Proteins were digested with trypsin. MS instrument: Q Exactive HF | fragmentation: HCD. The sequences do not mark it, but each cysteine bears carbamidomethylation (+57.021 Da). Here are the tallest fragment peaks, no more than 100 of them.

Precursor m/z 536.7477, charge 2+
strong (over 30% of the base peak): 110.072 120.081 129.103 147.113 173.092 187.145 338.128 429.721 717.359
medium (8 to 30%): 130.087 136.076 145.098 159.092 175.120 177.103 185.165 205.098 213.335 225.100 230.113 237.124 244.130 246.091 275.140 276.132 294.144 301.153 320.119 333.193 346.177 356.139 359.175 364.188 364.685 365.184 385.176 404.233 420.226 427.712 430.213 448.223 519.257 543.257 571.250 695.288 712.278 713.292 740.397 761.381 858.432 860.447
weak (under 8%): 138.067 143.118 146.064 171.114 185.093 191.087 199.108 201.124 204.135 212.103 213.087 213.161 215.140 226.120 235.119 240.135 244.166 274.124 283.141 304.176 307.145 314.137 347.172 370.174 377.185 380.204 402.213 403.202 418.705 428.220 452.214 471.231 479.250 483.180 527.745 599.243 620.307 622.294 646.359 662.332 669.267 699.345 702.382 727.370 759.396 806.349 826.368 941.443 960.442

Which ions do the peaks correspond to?
147.113 is y1 +K | 333.193 is y2 +W | 404.233 is y3 +A | 519.257 is y4 +D | 620.307 is y5 +T | 717.359 is y6 +P | 427.712 is y7++ +H | 941.443 is y8 +S | 471.231 is y8++ | 356.139 is b3 +MSH | 669.267 is b6 +PTD | 129.103 is y1-H2O | 130.087 is y1-NH3 | 699.345 is y6-H2O | 418.705 is y7-H2O++ | 338.128 is b3-H2O | 191.087 is a2 | 527.745 is precursor-H2O++ | 314.137 is internal PTD | 571.250 is internal PTDAW | 110.072 is Imm-H | 159.092 is Imm-W

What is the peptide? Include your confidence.
MSHPTDAWK (0.99)

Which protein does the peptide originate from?
Clathrin heavy chain (cltca, A0A286YAZ4), residues 1383 to 1391.

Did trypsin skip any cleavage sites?
No.